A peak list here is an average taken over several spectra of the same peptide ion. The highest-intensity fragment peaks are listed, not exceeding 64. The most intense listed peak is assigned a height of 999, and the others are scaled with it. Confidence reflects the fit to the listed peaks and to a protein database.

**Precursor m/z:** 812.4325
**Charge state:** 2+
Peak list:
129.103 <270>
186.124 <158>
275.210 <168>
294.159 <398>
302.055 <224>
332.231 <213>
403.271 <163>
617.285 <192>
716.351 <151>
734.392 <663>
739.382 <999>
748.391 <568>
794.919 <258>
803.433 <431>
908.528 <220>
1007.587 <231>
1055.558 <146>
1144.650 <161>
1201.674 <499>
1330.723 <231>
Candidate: GVHEGHVAAEVIAGKK plus a sodium ion in place of a proton (+21.982 Da), site not determined - 99%
Peak annotations: y2 +KK at 275.210, y3 +G at 332.231, y4 +A at 403.271, y9 at 908.528, y10 +V at 1007.587, y11 +H at 1144.650, y12 +G at 1201.674, y13 +E at 1330.723, y14++ +H at 734.392, b3 +GVH at 294.159, b6 +EGH at 617.285, b7 +V at 716.351, b15++ at 739.382, a2 at 129.103, parent-H2O++ at 803.433, internal GK at 186.124

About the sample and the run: The biological material was derived from Escherichia coli. Tandem mass spectra were obtained by HCD.